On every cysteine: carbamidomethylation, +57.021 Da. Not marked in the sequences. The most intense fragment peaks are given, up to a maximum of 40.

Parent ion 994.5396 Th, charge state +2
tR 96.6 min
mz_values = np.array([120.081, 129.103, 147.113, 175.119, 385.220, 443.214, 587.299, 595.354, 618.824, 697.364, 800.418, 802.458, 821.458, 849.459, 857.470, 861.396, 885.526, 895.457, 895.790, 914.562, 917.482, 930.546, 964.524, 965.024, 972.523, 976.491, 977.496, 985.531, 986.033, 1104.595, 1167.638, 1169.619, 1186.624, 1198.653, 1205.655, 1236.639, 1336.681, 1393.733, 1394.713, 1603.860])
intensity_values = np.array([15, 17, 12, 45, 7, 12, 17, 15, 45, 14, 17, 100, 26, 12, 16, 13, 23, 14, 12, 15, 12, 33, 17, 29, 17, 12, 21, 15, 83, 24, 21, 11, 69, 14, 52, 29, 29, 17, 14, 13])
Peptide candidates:
1. REVPIPEHIDIYHLTR 0.90
Modifications: none
Formula: C90H142N26O25
Monoisotopic mass: 1987.0639 Da
Precursor error: +0.4 ppm
Cleavages seen: 7 of 15
Protein match: ATP-binding cassette sub-family F member 2 (ABCF2, Q9UG63)
Protein's organism: Homo sapiens
Observed mass: 1987.065 Da
Ions assigned: {"175.12": "y1", "385.22": "b3", "595.35": "b5", "697.36": "y11²⁺", "800.42": "b13²⁺", "802.46": "y6", "821.46": "b7", "917.48": "y7", "985.53": "precursor-H2O²⁺", "986.03": "precursor-NH3²⁺", "1167.64": "y9", "1186.62": "b10", "1393.73": "y11", "1603.86": "y13"}

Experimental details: Species sampled: Homo sapiens. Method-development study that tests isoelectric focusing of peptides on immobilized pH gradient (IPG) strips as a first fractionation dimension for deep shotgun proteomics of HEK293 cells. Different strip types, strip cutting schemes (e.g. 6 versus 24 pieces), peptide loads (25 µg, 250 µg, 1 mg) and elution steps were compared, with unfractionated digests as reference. Experimental condition: run type: fraction series; strain: HEK293; material: cells; dose: 250 µg peptide; fraction: 05. Proteins were proteolysed with trypsin. Fragmentation | HCD.